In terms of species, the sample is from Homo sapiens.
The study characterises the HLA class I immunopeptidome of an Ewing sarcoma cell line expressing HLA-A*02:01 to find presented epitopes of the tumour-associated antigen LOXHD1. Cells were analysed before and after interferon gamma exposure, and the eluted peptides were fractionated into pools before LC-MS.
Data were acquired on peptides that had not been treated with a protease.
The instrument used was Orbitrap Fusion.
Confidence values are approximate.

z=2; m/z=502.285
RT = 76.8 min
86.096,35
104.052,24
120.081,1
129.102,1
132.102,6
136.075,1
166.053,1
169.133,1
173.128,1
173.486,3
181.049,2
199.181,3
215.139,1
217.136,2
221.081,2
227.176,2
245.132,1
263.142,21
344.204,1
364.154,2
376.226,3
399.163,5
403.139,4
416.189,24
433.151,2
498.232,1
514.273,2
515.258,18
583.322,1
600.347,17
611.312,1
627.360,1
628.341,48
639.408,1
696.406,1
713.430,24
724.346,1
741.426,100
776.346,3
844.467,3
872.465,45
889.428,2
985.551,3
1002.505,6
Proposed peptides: {"RGSDVIIML": 0.99}
Formula: C43H78N12O13S; Intensity explained: 89%; Cleavages seen: 5 of 8
Marked peaks:
86.096,35 "immonium L/I"
104.052,24 "immonium M"
120.081,1 "?"
129.102,1 "?"
132.102,6 "y1"
136.075,1 "?"
166.053,1 "?"
169.133,1 "?"
173.128,1 "?"
173.486,3 "?"
181.049,2 "?"
199.181,3 "int. II-CO"
215.139,1 "?"
217.136,2 "?"
221.081,2 "?"
227.176,2 "int. II"
245.132,1 "y2-H2O"
263.142,21 "y2"
344.204,1 "?"
364.154,2 "?"
376.226,3 "y3"
399.163,5 "b4-NH3"
403.139,4 "?"
416.189,24 "b4"
433.151,2 "?"
498.232,1 "b5-NH3"
514.273,2 "?"
515.258,18 "b5"
583.322,1 "?"
600.347,17 "a6"
611.312,1 "b6-NH3"
627.360,1 "?"
628.341,48 "b6"
639.408,1 "?"
696.406,1 "?"
713.430,24 "a7"
724.346,1 "?"
741.426,100 "b7"
776.346,3 "?"
844.467,3 "a8"
872.465,45 "b8"
889.428,2 "?"
985.551,3 "?"
1002.505,6 "?"